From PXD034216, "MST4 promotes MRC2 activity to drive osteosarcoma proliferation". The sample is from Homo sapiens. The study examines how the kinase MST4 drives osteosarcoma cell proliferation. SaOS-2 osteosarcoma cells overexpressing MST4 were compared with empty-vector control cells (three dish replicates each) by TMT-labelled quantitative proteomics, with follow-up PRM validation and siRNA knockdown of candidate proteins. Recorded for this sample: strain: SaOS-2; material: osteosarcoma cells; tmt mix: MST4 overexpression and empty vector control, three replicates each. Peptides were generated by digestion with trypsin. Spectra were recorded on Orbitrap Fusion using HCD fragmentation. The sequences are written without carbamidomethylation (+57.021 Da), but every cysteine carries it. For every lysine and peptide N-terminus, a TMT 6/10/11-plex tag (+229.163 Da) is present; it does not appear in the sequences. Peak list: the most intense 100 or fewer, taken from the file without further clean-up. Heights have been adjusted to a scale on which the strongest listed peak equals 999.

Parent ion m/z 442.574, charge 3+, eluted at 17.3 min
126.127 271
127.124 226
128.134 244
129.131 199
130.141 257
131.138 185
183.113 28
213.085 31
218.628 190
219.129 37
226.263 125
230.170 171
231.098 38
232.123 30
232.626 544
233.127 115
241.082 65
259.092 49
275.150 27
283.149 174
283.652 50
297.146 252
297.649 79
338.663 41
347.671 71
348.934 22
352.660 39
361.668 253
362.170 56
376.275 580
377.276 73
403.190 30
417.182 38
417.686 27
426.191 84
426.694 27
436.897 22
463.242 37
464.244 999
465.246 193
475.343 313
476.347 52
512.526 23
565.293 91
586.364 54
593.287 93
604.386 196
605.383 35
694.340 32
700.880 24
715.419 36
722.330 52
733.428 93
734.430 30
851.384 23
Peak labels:
126.127,reporter
127.124,reporter
128.134,reporter
129.131,reporter
130.141,reporter
131.138,reporter
230.170,cleaved tag
231.098,internal EE-28
232.626,b2^2+
233.127,b2^2+ M+1
241.082,internal EE-18
259.092,internal EE
297.146,b3^2+
297.649,b3^2+ M+1
352.660,b4-18^2+
361.668,b4^2+
362.170,b4^2+ M+1
376.275,y1
377.276,y1 M+1
417.182,b5-18^2+
417.686,b5-18^2+ M+1
426.191,b5^2+
426.694,b5^2+ M+1
436.897,parent-17^3+
464.244,b2
465.246,b2 M+1
475.343,y2
476.347,y2 M+1
565.293,a3
593.287,b3
604.386,y3
715.419,y4-18
722.330,b4
733.428,y4
734.430,y4 M+1
First choice: N(-nh3)HEEEVK, favoured